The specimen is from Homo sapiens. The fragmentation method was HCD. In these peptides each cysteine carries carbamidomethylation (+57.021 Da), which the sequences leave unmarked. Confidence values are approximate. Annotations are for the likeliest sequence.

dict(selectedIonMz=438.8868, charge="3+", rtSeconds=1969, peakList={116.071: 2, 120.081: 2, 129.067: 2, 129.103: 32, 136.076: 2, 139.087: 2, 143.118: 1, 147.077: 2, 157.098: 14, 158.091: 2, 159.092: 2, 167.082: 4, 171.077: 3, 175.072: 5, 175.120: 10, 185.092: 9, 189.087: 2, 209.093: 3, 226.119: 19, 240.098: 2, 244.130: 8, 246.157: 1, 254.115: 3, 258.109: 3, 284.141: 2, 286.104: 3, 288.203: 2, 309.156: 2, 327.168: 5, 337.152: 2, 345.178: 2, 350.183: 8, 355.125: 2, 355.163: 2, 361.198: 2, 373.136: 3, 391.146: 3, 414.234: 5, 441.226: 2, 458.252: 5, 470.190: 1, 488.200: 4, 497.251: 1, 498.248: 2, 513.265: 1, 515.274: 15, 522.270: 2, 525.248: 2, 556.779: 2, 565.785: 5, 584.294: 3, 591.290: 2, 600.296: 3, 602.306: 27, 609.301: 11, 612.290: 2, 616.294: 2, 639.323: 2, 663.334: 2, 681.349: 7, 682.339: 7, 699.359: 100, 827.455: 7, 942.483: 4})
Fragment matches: y1 +R (175.120), y2 +W (361.198), y3 +P (458.252), y4 +G (515.274), y5 +S (602.306), y6 +P (699.359), y6++ (350.183), y7 +K (827.455), y7++ (414.234), y8 +D (942.483), y9++ +T (522.270), y10++ +S (565.785), y11++ +S (609.301), b2 +PS (185.092), b5 +STD (488.200), b6 +K (616.294), y1-NH3 (158.091), y3-NH3 (441.226), y4-NH3 (498.248), y5-H2O (584.294), y6-H2O (681.349), y6-NH3 (682.339), y9-H2O++ (513.265), y10-H2O++ (556.779), y11-H2O++ (600.296), b2-H2O (167.082), b3-H2O (254.115), b4-H2O (355.163), b5-H2O (470.190), a2 (157.098), a3 (244.130), internal-SS-CO (147.077), internal-ST-H2O (171.077), internal-SS (175.072), internal-ST (189.087), internal-PW (284.141), internal-TDK-H2O (327.168), internal-TDK (345.178), internal-SSTD (391.146), internal-PSGPW (525.248), immonium W (159.092)
Candidate: PSSTDKPSGPWR
Reliability: 0.99
Mods: none
Molecular formula: C57H87N17O19
Calculated monoisotopic mass: 1313.6364 Da
Matched intensity: 77%
Protein: Angiopoietin-related protein 2 (ANGPTL2, Q9UKU9)
Position in protein: 265-276
Taxon: Homo sapiens
Observed mass: 1313.639 Da